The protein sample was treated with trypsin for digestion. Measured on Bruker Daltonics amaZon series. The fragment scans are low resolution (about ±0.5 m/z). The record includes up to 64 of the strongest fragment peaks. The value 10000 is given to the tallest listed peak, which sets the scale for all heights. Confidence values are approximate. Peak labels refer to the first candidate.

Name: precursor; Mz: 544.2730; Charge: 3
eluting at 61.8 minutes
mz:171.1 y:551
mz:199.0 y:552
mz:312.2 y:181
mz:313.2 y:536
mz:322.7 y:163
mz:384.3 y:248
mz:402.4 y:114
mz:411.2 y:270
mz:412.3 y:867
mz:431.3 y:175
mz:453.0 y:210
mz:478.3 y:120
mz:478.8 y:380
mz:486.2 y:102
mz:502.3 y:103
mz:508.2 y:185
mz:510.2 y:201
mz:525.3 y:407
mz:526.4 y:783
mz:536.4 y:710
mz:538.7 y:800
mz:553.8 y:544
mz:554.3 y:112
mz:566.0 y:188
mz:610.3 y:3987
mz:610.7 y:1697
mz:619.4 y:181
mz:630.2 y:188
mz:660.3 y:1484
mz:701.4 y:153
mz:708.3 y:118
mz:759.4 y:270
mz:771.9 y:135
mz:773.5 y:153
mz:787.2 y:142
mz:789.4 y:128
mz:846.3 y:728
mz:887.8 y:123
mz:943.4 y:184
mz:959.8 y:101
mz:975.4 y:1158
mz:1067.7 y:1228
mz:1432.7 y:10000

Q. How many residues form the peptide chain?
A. It has 14 residues.

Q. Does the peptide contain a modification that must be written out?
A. No, none to report.

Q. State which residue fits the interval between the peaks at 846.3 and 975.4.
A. They sit 129.1 apart, and that matches glutamate (E) (residue mass 129.0).

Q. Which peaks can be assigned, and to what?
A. 759.4 is y6, 846.3 is y7 +S, 975.4 is y8 +E, 553.8 is y9++ +M, 610.3 is y10++ +I, 660.3 is y11++ +V, 1432.7 is y12 +N, 199.0 is b2 +VV, 313.2 is b3 +N, 412.3 is b4 +V, 525.3 is b5 +I, 171.1 is a2

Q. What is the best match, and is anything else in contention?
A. VVNVIMESDDRPTR
Reliability: secure